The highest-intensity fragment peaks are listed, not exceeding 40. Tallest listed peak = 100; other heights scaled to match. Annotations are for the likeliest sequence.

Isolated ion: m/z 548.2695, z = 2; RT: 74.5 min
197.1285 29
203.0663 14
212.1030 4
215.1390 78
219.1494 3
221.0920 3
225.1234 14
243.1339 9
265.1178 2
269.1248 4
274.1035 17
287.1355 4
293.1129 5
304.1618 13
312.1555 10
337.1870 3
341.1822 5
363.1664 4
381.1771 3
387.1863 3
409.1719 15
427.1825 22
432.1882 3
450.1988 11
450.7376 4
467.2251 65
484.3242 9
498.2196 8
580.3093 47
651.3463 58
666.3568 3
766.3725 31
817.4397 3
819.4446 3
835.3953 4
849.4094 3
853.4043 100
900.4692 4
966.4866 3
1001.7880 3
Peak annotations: 203.0663: int SD | 215.1390: a2 | 225.1234: b2-H2O | 243.1339: b2 | 265.1178: int YE-CO | 274.1035: int SDA | 287.1355: y2-NH3 | 293.1129: int YE | 304.1618: y2 | 312.1555: b3-H2O | 387.1863: int LSDA | 427.1825: b4-H2O | 450.1988: y3-NH3 | 467.2251: y3 | 498.2196: b5-H2O | 580.3093: y4 | 651.3463: y5 | 766.3725: y6 | 835.3953: y7-H2O | 853.4043: y7 | 966.4866: y8
Matches:
1. ELSDAIYER: almost certain
Calculated monoisotopic mass: 1094.5244 Da | Mass error: +0.0 ppm | Source protein: DNA-directed RNA polymerase subunit beta (rpoB, Q8KG15) | Precursor neutral mass: 1094.524 Da | Residues whose order the peaks leave open: E8-R9

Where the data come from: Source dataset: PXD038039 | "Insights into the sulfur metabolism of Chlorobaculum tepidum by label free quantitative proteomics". Sample from Chlorobaculum tepidum TLS. Sample details: material: whole cell lysate; time: 20 hours post incubation. Digested with trypsin. Tandem mass spectra were obtained by HCD.